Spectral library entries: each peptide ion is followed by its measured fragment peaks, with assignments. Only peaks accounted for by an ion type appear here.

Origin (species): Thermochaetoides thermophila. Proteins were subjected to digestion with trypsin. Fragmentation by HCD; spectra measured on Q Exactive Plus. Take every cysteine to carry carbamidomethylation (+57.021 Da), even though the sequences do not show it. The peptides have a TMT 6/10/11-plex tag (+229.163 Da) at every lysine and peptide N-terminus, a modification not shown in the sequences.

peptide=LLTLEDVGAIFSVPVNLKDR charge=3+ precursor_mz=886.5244
120.080	327	immonium F
175.118	390	y1
230.170	308	intact tag
315.258	101	a1
343.253	269	b1
456.337	203	b2
535.824	850	y7++
557.385	182	b3
585.361	74	y8++
628.878	82	y9++
670.469	229	b4
702.413	247	y10++
758.959	69	y11++
794.473	66	y12++
799.512	233	b5
822.987	101	y13++
872.519	268	y14++
880.522	104	prec-H2O+++
896.537	174	internal PVNLKD
914.538	999	b6
930.031	69	y15++
994.555	70	y16++
1013.606	232	b7
1053.627	199	y7-NH3
1101.621	107	y18++
1141.664	873	b9
1158.159	111	y19++
1169.717	138	y8
1242.220	119	b19++
1242.732	224	b19++ isotope
1254.747	180	b10
1256.750	390	y9
1403.818	323	y10
1470.838	73	b12-H2O
Match probability: 0.99

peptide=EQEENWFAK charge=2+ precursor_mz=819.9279
120.080	179	immonium F
159.091	112	immonium W
230.170	999	intact tag
331.217	105	a1
359.211	340	b1
376.275	690	y1
447.311	310	y2
487.270	150	b2
594.381	286	y3
616.312	215	b3
745.354	192	b4
780.463	186	y4
810.921	171	prec-H2O++
811.421	322	prec-NH3++
859.398	329	b5
894.506	170	y5
1017.479	217	a6
1023.536	117	y6
1045.471	270	b6
1152.584	119	y7
1164.548	87	a7
1192.540	196	b7
1263.589	184	b8
1280.642	162	y8
Match probability: 0.99

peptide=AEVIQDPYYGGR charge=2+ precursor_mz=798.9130
136.076	43	immonium Y
158.092	18	y1-NH3
175.119	63	y1
230.170	149	intact tag
232.140	13	y2
233.127	24	internal PY-CO
261.122	25	internal PY
272.135	14	y3-NH3
273.211	42	a1
289.161	20	y3
301.206	63	b1
357.176	14	internal IQD
402.254	25	a2
424.187	17	internal PYY
430.248	171	b2
435.198	29	y4-NH3
452.222	16	y4
501.322	39	a3
529.317	154	b3
614.402	21	a4
642.401	105	b4
695.314	50	y6-NH3
712.340	999	y6
770.461	72	b5
885.486	653	b6
955.416	17	y8
1068.509	42	y9
1145.599	31	b8
1167.568	41	y10
1296.616	39	y11
Match probability: 0.99